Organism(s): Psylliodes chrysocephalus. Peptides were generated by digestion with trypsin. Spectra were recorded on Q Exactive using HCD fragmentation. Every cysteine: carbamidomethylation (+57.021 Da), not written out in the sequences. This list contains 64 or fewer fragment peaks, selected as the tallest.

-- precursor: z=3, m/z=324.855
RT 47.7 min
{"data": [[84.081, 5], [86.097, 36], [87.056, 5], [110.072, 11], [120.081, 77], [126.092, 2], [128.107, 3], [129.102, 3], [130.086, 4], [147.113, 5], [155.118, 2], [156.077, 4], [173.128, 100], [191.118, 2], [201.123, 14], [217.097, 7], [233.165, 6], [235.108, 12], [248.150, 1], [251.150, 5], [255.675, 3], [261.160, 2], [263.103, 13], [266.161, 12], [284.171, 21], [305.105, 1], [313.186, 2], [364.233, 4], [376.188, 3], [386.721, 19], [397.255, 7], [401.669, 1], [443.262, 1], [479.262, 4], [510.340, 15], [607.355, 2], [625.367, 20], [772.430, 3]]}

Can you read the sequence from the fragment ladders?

At charge 3+, a precursor m/z of 324.855 gives a neutral mass of 971.543 Da.

The y ladder begins at 19.018 (water plus a proton) and is read from the C-terminus:
y1 147.113: +128.095 = K
y2 284.171: +137.058 = H
y3 397.255: +113.084 = L/I
y4 510.340: +113.085 = L/I
y5 625.367: +115.027 = D
y6 772.430: +147.063 = F
Gap between the last y ion and the whole peptide (MH+): 200.12 = a gap that could be L/I + S, or T + V

That gives [200.12 Da]FDLLHK; these steps do not settle the rest. L is written for L/I.

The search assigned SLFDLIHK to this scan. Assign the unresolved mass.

The gap of 200.12 is SL, calculated 200.116.
The whole peptide comes to 971.544 Da, against 971.543 measured.

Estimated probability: 99%
Peak annotations: 173.128 [a2], 120.081 [Imm-F], 86.097 [Imm-L/I], 284.171 [y2], 625.367 [y5], 386.721 [y6++], 510.340 [y4], 201.123 [b2], 263.103 [int. FD], 235.108 [int. FD-CO], 266.161 [y2-H2O], 110.072 [Imm-H], 397.255 [y3], 233.165 [int. LF-CO], 147.113 [y1], 251.150 [int. IH], 84.081 [Imm-K-NH3], 479.262 [int. DLIH], 364.233 [int. LIH], 130.086 [y1-NH3], 129.102 [y1-H2O], 376.188 [int. LFD], 255.675 [y4++], 772.430 [y6], 607.355 [y5-H2O], 313.186 [y5++], 261.160 [int. LF], 443.262 [y7++]